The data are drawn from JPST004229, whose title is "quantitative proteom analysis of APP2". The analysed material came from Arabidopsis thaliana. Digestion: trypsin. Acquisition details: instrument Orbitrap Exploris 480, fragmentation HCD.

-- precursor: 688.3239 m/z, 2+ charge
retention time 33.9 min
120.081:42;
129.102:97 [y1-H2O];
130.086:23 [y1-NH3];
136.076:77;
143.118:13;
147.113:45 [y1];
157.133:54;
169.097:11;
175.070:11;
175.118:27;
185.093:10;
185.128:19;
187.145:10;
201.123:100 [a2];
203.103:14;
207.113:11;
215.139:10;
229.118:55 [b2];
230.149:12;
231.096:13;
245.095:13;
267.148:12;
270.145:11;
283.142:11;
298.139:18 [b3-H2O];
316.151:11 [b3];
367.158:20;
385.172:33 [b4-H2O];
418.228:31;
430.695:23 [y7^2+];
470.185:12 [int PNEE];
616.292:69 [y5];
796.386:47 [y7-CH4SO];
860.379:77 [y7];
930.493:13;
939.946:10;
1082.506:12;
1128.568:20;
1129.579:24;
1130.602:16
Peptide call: DLSSLPM[+15.9949]PNEEK [90%]
Molecular formula: C57H94N14O23S
Calculated mass: 1374.6337 Da
Precursor mass error: -0.3 ppm
Explained intensity: 54%
Measured neutral mass: 1374.633 Da
Stretches of unproven order: D1-L2, S4-L5, P6-M7, P8-E11